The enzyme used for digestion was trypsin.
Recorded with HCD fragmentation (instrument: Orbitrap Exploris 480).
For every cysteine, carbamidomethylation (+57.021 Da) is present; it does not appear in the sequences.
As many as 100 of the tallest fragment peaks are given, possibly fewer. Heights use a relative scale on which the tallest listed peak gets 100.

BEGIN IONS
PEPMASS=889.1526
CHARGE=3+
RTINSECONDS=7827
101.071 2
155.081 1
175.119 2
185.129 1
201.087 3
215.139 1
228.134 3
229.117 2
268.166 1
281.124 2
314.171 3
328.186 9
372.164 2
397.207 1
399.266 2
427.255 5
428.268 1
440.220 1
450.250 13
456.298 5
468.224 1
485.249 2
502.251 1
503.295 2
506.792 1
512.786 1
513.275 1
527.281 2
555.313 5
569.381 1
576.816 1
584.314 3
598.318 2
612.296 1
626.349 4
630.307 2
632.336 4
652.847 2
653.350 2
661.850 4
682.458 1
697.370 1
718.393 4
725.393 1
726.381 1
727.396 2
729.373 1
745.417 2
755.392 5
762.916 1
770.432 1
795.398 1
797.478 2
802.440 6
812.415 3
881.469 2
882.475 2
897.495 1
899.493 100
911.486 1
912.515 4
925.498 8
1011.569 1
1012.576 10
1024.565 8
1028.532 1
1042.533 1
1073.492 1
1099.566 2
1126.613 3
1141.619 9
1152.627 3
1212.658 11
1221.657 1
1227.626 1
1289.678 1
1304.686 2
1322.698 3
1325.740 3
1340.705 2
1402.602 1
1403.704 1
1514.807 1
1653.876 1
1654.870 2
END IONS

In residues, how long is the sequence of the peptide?
Peptide length = 25 residues.

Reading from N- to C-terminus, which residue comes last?
Arginine (R)

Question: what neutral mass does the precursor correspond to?
That works out to 2664.436 Da: (m/z − 1.00728) × 3.

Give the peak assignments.
y1 +R at 175.119, y4 +TNI at 503.295, y5 +E at 632.336, y6 +L at 745.417, y7 +G at 802.440, y8 +P at 899.493, y8²⁺ at 450.250, y9 +I at 1012.576, y9²⁺ at 506.792, y10 +E at 1141.619, y11 +A at 1212.658, y12 +L at 1325.740, b2 +LD at 229.117, b3 +V at 328.186, b4 +V at 427.255, b5 +Q at 555.313, b6 +A at 626.349, b7 +E at 755.392, b8 +G at 812.415, b9 +L at 925.498, b10 +V at 1024.565, b11 +Q at 1152.627, b13 +ST at 1340.705, b16 +LAE at 1653.876, y8-NH3 at 882.475, y11-NH3²⁺ at 598.318, b13-H2O at 1322.698, a7 at 727.396, int PG at 155.081, int LA at 185.129, int AE at 201.087, int TL at 215.139, int VQ at 228.134, int IPG at 268.166, int DVV at 314.171, int EIPG at 397.207, int PGLETN at 612.296, Imm-Q at 101.071, b16+i at 1654.870

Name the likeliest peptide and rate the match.
LDVVQAEGLVQSTLAEIPGLETNIR
Probability: 99%
Another precursor seems to contribute: QGWLVPLDNLGANYDVDDLLPAIR, 3+, precursor 889.80. Ions: b3 at 372.164, b4 at 485.249, b5 at 584.314, y6 at 682.458, y8 at 912.515, y10 at 1126.613, y11 at 1289.678